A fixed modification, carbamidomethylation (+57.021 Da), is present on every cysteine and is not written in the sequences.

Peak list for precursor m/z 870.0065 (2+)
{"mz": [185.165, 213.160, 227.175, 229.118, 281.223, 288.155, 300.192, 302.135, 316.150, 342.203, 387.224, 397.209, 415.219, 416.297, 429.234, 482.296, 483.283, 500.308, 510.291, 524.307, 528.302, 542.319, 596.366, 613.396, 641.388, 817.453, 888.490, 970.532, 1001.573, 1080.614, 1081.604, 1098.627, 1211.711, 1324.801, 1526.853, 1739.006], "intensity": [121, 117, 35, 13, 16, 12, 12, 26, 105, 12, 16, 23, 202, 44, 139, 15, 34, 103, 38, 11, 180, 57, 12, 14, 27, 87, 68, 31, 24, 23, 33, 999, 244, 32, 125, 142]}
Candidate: LVSDILPLAGQTDRLK
ID confidence: 99%
Modifications: none; Molecular formula: C77H135N21O24; Mass error: -0.3 ppm; Bonds covered: 9 of 15; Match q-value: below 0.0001; Source protein: Methyltransferase type 11 (NVIE_003180, A0A060HFZ6); Protein positions: 152-167; Species: Nitrososphaera viennensis; Measured neutral mass: 1737.998 Da; Stretches of unproven order: L1-V2, G10-D13, R14-K16
What each peak is: 185.165 a2 | 213.160 b2 | 227.175 IL internal | 229.118 DI internal | 300.192 b3 | 302.135 VSD internal | 316.150 SDI internal | 342.203 DIL internal | 387.224 a4 | 397.209 b4-H2O | 415.219 b4 | 416.297 y3 | 429.234 SDIL internal | 500.308 a5 | 510.291 b5-H2O | 528.302 b5 | 613.396 a6 | 641.388 b6 | 817.453 y7 | 888.490 y8 | 1001.573 y9 | 1080.614 y10-H2O | 1081.604 y10-NH3 | 1098.627 y10 | 1211.711 y11 | 1324.801 y12 | 1526.853 y14 | 1739.006 prec

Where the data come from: The origin of the sample is Nitrososphaera viennensis EN76. The digest was prepared with trypsin. The instrument used was Q Exactive Plus. Multiply charged fragments may be listed at their singly charged m/z, since the data were charge-deconvoluted.